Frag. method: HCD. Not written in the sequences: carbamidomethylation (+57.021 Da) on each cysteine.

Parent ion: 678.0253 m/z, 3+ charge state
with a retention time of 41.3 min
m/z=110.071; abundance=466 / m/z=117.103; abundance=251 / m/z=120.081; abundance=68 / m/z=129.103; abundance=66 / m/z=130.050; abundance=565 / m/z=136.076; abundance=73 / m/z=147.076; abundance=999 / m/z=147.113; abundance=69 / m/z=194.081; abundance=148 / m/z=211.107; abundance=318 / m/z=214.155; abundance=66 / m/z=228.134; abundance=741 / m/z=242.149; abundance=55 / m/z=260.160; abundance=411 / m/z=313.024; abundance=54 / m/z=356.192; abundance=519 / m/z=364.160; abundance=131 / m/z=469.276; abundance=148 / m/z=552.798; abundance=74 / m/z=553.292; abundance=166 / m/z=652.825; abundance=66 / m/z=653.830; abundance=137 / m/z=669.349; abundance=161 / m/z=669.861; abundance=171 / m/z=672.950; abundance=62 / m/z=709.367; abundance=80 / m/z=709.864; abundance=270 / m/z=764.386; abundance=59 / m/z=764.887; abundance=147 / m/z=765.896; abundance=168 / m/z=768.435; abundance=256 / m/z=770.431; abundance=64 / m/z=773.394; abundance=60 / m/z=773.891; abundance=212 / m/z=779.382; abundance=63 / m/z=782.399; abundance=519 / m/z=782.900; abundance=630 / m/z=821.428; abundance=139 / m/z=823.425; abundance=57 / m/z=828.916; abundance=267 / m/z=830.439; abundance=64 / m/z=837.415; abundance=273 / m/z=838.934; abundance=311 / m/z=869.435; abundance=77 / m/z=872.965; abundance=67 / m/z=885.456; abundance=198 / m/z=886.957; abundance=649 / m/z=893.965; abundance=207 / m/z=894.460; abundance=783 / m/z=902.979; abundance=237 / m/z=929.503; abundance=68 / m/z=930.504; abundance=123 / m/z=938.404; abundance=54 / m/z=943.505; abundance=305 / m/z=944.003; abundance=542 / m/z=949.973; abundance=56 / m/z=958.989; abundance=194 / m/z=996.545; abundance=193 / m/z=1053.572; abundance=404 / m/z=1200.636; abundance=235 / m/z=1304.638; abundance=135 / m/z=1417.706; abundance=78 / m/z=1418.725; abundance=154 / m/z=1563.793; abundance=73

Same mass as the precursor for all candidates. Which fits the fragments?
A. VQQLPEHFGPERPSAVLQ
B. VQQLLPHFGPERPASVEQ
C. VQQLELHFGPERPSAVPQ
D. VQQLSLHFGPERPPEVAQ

A (VQQLPEHFGPERPSAVLQ). Matches among the b and y ions: 18 for A, 9 for B, 9 for C and 9 for D.

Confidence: very high, 99%
What each peak is:
110.071,H immonium
120.081,F immonium
130.050,y1-NH3
147.076,y1
211.107,b2-NH3
228.134,b2
242.149,y2-H2O
260.160,y2
356.192,b3
364.160,int PEH
469.276,b4
669.349,y12++
709.864,b12++
773.394,y14-H2O++
773.891,y14-NH3++
782.399,y14++
782.900,y14++ 13C
828.916,b15-NH3++
837.415,b15++
838.934,y15++
886.957,b16++
893.965,y16-H2O++
894.460,y16-NH3++
902.979,y16++
943.505,b17++
944.003,b17++ 13C
996.545,y9
1053.572,y10
1200.636,y11
1418.725,b12
1563.793,y14